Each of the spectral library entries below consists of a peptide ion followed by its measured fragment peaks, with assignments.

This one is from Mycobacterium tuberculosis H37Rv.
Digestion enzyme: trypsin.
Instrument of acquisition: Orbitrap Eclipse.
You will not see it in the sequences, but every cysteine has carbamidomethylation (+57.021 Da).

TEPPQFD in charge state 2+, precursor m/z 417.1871
119.050:6
119.086:10
120.072:9
120.081:100 "imm F"
120.090:11
123.080:8
134.045:16 "y1"
135.080:6
137.095:5
140.071:6
148.460:5
151.299:4
161.026:7
164.401:5
171.080:30
175.116:5
176.122:5
181.664:17
184.051:7
192.999:7
195.113:9
199.180:8
203.103:24 "a2"
212.139:29
226.120:18
231.097:16 "b2"
281.112:14 "y2"
295.176:14
299.596:13
305.161:13
323.172:50 "internal-PPQ"
328.154:6 "b3"
344.975:10
346.975:22
374.284:6
422.886:6
425.205:8 "b4"
553.266:8 "b5"
675.324:6
738.017:7
Confidence: 0.98